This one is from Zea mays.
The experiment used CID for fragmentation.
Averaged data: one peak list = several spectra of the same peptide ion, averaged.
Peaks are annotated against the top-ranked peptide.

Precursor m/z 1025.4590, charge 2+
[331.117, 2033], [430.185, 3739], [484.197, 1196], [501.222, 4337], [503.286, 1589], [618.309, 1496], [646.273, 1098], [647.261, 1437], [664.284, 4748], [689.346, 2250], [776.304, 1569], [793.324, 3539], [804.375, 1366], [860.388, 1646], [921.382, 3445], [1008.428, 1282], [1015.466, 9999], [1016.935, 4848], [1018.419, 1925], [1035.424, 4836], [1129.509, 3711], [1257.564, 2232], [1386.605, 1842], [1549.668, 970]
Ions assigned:
| m/z | ion |
|---|---|
| 331.117 | b3 |
| 430.185 | b4 |
| 484.197 | b5-NH3 |
| 501.222 | b5 |
| 503.286 | y4 |
| 618.309 | y5 |
| 646.273 | b6-H2O |
| 647.261 | b6-NH3 |
| 664.284 | b6 |
| 689.346 | y6 |
| 776.304 | b7-NH3 |
| 793.324 | b7 |
| 804.375 | y7 |
| 860.388 | y15++ |
| 921.382 | b8 |
| 1015.466 | y9 |
| 1016.935 | prec-NH3++ |
| 1035.424 | b9 |
| 1129.509 | y10 |
| 1257.564 | y11 |
| 1386.605 | y12 |
| 1549.668 | y13 |
Top candidate: NSEVAYEQNPNDADNLTR - 0.99
Elemental formula: C83H128N26O35
Share of listed intensity explained: 95%
Cleavages seen: 11 of 17
Residues the ladder does not order: N1-E3, P10-N11, N15-R18